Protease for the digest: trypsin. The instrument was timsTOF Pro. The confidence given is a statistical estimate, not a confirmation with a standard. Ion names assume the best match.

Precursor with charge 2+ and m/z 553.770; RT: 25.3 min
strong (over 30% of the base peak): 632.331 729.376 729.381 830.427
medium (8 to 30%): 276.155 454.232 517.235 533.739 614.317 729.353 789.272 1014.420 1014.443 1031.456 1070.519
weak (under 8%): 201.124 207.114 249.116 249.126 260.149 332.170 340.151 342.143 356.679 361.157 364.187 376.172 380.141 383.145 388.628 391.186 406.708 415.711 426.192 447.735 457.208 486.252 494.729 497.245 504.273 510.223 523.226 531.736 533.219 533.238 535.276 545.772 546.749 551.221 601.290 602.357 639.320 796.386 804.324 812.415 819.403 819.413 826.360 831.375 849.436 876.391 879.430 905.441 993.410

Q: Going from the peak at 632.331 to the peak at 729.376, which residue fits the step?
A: The gap is 97.045, which matches proline (P), residue mass 97.053.

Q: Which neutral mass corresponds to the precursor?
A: 1105.525 Da, i.e. (m/z − 1.00728) × 2.

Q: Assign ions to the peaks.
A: 276.155 [y2 +EK], 391.186 [y3 +D], 504.273 [y4 +L], 632.331 [y5 +Q], 729.376 [y6 +P], 830.427 [y7 +T], 415.711 [y7 2+], 831.375 [b7], 486.252 [y4-H2O], 614.317 [y5-H2O], 356.679 [y6-NH3 2+], 812.415 [y7-H2O], 406.708 [y7-H2O 2+], 457.208 [b4-H2O], 249.126 [a2], 454.232 [int. PQLD]

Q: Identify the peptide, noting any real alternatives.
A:
- EFTPQLDEK - firm, 99%

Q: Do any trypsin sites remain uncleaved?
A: None.